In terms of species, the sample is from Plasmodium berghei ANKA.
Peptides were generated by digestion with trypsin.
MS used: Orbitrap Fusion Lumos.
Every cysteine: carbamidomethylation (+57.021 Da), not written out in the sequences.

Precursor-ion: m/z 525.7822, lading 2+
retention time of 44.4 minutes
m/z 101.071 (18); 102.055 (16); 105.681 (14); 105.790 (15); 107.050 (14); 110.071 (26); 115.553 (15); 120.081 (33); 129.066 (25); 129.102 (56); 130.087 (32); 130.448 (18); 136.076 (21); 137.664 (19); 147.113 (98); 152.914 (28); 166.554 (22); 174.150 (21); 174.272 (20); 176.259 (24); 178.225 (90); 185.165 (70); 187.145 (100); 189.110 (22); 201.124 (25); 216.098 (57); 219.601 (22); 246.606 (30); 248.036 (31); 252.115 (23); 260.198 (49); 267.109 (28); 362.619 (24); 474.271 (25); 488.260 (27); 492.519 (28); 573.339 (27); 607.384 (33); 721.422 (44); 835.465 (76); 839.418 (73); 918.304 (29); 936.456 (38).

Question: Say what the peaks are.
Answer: 147.113: y1; 260.198: y2; 607.384: y5; 721.422: y6; 835.465: y7; 216.098: b2; 129.102: y1-H2O; 130.087: y1-NH3; 120.081: imm F

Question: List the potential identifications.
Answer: TNNNSFIIK
Est. probability: 0.99